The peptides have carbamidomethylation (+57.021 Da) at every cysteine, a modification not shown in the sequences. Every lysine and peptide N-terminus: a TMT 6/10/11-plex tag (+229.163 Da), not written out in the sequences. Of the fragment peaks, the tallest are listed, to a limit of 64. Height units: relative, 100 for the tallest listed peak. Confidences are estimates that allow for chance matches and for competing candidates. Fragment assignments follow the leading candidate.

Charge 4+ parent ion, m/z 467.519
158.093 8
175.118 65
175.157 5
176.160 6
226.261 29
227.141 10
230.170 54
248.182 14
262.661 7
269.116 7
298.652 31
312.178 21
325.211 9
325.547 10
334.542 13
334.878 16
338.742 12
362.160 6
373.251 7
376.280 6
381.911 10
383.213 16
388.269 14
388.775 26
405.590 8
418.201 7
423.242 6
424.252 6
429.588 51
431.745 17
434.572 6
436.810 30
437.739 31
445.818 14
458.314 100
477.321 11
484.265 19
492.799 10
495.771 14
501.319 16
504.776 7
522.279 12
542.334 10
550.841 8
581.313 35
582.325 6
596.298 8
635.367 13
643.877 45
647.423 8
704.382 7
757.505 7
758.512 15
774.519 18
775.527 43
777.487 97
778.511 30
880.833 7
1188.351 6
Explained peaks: y1 175.118, y2 312.178, y3 383.213, y4 484.265, y5 581.313, b4^3+ 334.542, b5^2+ 550.841, b7^2+ 643.877, b7^3+ 429.588, y1-NH3 158.093, b4-NH3^2+ 492.799, b5-NH3^2+ 542.334, b7-NH3^2+ 635.367, cleaved tag 230.170, b4^3+ isotope 334.878
Suggested sequence: RKEEVADPTAHR
Match probability: 99%
Modified residues: only the fixed ones | Chemical formula: C74[13C]8H137N23[15N]2O24 | Calculated mass: 1866.0477 Da | Explained intensity: 34% | Bond coverage: 7 of 11 | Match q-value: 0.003 | From protein: KN motif and ankyrin repeat domain-containing protein 2 (KANK2, Q63ZY3) | Organism: Homo sapiens | Precursor neutral mass: 1866.047 Da

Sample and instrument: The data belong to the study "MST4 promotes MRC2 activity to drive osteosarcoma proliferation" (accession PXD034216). In terms of species, the sample is from Homo sapiens. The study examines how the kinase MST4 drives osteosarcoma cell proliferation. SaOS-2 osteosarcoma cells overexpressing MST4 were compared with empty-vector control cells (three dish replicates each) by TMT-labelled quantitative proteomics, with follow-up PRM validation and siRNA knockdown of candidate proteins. Experimental condition: strain: SaOS-2; material: osteosarcoma cells; tmt mix: MST4 overexpression and empty vector control, three replicates each. The digest was prepared with trypsin. The instrument in this experiment was Orbitrap Fusion; ions were fragmented by HCD.